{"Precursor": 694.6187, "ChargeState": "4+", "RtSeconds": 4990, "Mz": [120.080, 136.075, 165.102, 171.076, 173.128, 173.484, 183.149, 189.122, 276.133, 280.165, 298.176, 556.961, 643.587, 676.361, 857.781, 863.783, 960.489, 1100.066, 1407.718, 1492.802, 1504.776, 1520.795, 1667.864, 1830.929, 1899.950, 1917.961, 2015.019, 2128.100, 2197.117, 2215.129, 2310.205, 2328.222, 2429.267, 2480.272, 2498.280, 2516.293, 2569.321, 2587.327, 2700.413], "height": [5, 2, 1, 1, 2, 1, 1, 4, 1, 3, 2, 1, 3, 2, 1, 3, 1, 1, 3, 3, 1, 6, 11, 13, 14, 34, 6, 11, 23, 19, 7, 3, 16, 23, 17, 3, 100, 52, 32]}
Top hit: FQQFRKSKENNIFYSPISITSALG
Assignment confidence: 99%
Chemical formula: C127H195N33O37; Error: +2.4 ppm; Intensity explained: 90%; Backbone bonds with an ion: 14 of 23; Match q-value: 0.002; Measured neutral mass: 2774.446 Da
Interpreted peaks:
* 2569.321 = b22-H2O
* 2587.327 = b22
* 1917.961 = b15
* 2700.413 = b23
* 2197.117 = b18-H2O
* 2215.129 = b18
* 2498.280 = b21-H2O
* 2429.267 = b20
* 1899.950 = b15-H2O
* 1830.929 = b14
* 2128.100 = b17
* 1667.864 = b13
* 2310.205 = b19-H2O
* 1520.795 = b12
* 2015.019 = b16
* 120.080 = imm. F
* 189.122 = y2
* 1407.718 = b11
* 2516.293 = b21
* 2328.222 = b19
* 1492.802 = a12
* 280.165 = int(SPI-H2O)
* 136.075 = imm. Y
* 298.176 = int(SPI)
* 276.133 = b2

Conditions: This one is from Homo sapiens. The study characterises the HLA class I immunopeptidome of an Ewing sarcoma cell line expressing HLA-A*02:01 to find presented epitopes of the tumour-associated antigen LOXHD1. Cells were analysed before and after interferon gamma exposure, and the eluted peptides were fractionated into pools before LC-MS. Enzyme field: none; sample not digested. The peptides were measured on Orbitrap Fusion.